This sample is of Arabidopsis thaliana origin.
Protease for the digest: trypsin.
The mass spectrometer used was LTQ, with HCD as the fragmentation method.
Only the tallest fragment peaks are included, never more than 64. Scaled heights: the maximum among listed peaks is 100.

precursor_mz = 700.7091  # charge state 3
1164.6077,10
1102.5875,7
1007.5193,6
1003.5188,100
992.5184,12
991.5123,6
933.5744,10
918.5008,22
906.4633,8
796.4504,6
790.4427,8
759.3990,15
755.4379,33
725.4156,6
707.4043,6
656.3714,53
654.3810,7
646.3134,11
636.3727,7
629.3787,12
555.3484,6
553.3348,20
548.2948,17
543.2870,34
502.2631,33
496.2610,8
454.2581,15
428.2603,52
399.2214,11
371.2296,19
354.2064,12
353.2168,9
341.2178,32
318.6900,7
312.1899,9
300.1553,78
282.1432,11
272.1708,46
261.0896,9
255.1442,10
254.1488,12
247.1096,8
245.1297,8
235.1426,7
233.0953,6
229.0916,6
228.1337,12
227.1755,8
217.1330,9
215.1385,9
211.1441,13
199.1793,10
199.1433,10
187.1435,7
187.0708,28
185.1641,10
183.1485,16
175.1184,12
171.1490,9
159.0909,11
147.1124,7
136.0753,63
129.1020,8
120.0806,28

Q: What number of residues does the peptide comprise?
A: It contains 22 residues.

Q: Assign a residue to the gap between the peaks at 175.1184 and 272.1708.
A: The gap comes to 97.0524. The residue that fits is proline (P), residue mass 97.0528.

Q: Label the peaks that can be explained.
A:
  175.1184 y_1
  272.1708 y_2
  428.2603 y_4
  543.2870 y_5
  656.3714 y_6
  755.4379 y_7
  918.5008 y_8
  211.1441 b_2
  312.1899 b_3
  553.3348 b_6
  654.3810 b_7
  725.4156 b_8
  796.4504 b_9
  255.1442 y_2-NH3
  636.3727 b_7-H2O
  707.4043 b_8-H2O
  1007.5193 b_12-NH3
  1164.6077 b_14-H2O
  183.1485 a_2
  187.1435 internal LT-CO
  215.1385 internal LT
  229.0916 internal GGN
  254.1488 internal GVP
  136.0753 immonium Y

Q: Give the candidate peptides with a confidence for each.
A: PLTAAVTAAGGNASYVLDGVPR [firm]

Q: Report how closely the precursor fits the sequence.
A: The error is +2.1 ppm relative to the theoretical m/z of 700.7076.

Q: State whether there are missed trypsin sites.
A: No, none.

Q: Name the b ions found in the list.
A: b2, b3, b6, b7, b8 and b9.

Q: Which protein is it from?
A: 3-phosphoshikimate 1-carboxyvinyltransferase, chloroplastic (At2g45300, P05466), residues 182 to 203; number of other genes with the same peptide: 7.